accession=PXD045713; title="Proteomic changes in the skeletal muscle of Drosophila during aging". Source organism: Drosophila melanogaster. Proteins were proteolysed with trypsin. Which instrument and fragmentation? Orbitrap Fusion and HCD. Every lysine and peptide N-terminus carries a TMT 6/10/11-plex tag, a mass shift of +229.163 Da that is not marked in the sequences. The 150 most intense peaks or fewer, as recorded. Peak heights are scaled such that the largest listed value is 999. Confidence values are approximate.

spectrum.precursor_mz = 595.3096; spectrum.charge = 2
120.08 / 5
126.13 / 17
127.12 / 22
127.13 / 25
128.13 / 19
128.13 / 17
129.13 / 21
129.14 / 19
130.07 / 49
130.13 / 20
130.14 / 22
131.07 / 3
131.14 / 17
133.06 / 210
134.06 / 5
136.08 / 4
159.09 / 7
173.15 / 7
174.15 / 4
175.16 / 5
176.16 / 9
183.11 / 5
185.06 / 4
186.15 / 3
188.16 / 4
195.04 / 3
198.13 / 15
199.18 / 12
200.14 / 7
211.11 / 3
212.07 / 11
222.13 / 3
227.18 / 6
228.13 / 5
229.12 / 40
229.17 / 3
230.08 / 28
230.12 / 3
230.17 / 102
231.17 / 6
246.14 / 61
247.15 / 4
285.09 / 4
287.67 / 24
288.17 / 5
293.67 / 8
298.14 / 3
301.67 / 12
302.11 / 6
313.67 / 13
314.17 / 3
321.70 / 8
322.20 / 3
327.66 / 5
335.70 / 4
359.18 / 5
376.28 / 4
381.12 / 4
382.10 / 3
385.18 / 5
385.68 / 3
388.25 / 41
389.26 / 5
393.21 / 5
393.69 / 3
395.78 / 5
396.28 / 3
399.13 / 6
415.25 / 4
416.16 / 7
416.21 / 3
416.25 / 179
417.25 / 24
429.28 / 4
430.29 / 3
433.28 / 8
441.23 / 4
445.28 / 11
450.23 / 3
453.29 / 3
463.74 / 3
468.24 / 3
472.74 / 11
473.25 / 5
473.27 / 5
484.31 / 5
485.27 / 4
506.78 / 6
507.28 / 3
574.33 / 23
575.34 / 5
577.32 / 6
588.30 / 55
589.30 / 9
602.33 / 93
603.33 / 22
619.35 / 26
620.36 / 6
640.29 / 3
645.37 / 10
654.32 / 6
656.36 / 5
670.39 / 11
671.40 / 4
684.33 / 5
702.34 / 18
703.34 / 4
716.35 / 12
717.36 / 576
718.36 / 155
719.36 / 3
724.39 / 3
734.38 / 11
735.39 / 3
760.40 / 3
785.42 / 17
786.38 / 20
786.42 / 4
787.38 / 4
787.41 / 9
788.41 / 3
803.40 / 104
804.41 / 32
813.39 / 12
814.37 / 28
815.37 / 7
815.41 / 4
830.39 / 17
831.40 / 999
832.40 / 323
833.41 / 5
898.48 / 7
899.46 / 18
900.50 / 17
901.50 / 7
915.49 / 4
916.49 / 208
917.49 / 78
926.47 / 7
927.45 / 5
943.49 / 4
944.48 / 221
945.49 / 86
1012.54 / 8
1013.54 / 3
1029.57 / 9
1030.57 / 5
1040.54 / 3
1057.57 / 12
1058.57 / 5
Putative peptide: WWDNLLN
Confidence in the match: 0.90
Modified residues: only the fixed ones
Chemical formula: C54[13C]4H81N12[15N]O14
Measured neutral mass: 1188.605 Da
Residues whose order the peaks leave open: none
Labelled peaks: 126.13 [tag reporter] | 127.12 [tag reporter] | 127.13 [tag reporter] | 128.13 [tag reporter] | 128.13 [tag reporter] | 129.13 [tag reporter] | 129.14 [tag reporter] | 130.13 [tag reporter] | 130.14 [tag reporter] | 131.14 [tag reporter] | 133.06 [y1] | 134.06 [y1 13C] | 159.09 [immonium W] | 199.18 [internal-LL-CO] | 227.18 [internal-LL] | 228.13 [y2-H2O] | 229.12 [y2-NH3] | 230.08 [internal-DN] | 230.12 [y2-NH3 13C] | 230.17 [cleaved tag] | 231.17 [cleaved tag 13C] | 246.14 [y2] | 247.15 [y2 13C] | 302.11 [internal-WD] | 388.25 [a1] | 389.26 [a1 13C] | 416.16 [internal-WDN] | 416.25 [b1] | 417.25 [b1 13C] | 473.27 [y4] | 574.33 [a2] | 575.34 [a2 13C] | 588.30 [y5] | 589.30 [y5 13C] | 602.33 [b2] | 603.33 [b2 13C] | 717.36 [b3] | 718.36 [b3 13C] | 719.36 [b3 13C2] | 803.40 [a4] | 804.41 [a4 13C] | 813.39 [b4-H2O] | 814.37 [b4-NH3] | 815.37 [b4-NH3 13C] | 831.40 [b4] | 832.40 [b4 13C] | 833.41 [b4 13C2] | 916.49 [a5] | 917.49 [a5 13C] | 926.47 [b5-H2O] | 927.45 [b5-NH3] | 944.48 [b5] | 945.49 [b5 13C] | 1029.57 [a6] | 1030.57 [a6 13C] | 1040.54 [b6-NH3] | 1057.57 [b6] | 1058.57 [b6 13C]